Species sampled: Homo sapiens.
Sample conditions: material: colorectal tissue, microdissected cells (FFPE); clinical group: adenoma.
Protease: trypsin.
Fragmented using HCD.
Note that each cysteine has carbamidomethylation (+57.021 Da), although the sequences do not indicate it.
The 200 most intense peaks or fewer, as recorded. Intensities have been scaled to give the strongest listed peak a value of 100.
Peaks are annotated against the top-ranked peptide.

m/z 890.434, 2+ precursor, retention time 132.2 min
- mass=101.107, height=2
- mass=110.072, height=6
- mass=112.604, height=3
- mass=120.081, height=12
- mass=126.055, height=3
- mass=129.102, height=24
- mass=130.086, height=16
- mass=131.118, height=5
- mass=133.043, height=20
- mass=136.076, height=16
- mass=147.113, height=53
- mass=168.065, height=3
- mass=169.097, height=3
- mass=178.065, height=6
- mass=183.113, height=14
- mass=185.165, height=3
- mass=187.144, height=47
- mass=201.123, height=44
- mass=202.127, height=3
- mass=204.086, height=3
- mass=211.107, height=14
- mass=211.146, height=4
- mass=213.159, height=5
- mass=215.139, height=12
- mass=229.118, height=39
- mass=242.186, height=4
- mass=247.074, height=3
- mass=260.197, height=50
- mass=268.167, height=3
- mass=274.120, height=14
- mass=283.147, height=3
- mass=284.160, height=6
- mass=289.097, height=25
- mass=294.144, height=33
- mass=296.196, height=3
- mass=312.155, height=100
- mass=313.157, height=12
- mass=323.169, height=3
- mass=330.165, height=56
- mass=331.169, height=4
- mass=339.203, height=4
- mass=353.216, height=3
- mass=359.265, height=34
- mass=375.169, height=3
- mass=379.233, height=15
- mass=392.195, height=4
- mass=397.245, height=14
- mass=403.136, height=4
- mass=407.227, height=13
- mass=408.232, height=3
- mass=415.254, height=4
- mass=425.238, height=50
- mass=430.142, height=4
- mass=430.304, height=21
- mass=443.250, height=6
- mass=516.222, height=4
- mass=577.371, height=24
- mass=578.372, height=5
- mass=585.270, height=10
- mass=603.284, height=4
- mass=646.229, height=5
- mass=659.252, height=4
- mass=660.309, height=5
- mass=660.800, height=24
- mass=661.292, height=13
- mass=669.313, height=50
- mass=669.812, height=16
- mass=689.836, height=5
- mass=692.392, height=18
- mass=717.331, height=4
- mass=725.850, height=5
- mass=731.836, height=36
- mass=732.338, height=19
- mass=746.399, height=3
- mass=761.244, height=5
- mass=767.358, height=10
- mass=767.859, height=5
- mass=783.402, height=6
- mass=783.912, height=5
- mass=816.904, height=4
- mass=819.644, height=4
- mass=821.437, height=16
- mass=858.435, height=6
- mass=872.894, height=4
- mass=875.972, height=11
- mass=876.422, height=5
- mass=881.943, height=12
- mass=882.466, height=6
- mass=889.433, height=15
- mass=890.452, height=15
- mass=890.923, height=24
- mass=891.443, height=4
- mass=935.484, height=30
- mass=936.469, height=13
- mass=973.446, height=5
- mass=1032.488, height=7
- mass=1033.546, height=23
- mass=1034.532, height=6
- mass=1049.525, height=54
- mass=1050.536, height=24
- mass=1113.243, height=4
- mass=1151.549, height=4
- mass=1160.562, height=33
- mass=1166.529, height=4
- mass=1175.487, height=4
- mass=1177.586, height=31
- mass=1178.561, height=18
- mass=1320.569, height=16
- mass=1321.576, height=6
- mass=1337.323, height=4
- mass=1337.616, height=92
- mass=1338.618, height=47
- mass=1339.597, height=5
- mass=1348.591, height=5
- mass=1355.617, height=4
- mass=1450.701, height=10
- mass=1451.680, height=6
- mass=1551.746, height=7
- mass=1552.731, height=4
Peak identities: 147.11 y1 +K, 260.20 y2 +L, 359.27 y3 +V, 430.30 y4 +A, 577.37 y5 +F, 692.39 y6 +D, 821.44 y7 +E, 935.48 y8 +N, 1049.53 y9 +N, 1177.59 y10 +Q, 1337.62 y11 +C, 669.31 y11++, 1450.70 y12 +I, 725.85 y12++, 1551.75 y13 +T, 229.12 b2 +EV, 330.17 b3 +T, 443.25 b4 +I, 603.28 b5 +C, 129.10 y1-H2O, 130.09 y1-NH3, 242.19 y2-H2O, 1160.56 y10-NH3, 660.31 y11-H2O++, 660.80 y11-NH3++, 816.90 y14-H2O++, 211.11 b2-H2O, 312.16 b3-H2O, 425.24 b4-H2O, 585.27 b5-H2O, 201.12 a2, 415.25 a4, 185.17 internal VL-CO, 187.14 internal TI-CO, 213.16 internal VL, 215.14 internal TI, 274.12 internal IC, 289.10 internal CQ, 375.17 internal TIC, 516.22 internal ICQN, 101.11 Imm-K, 120.08 Imm-F, 133.04 Imm-C(cam), 202.13 a2 M+1, 313.16 b3-H2O M+1, 331.17 b3 M+1, 578.37 y5 M+1, 669.81 y11++ M+1, 1050.54 y9 M+1, 1338.62 y11 M+1
Best candidate: EVTICQNNEDFAVLK, almost certain, 99%
Formula: C76H122N20O27S | Theoretical neutral mass: 1778.8509 Da | Measured neutral mass: 1778.853 Da | Residues whose order the peaks leave open: E1-V2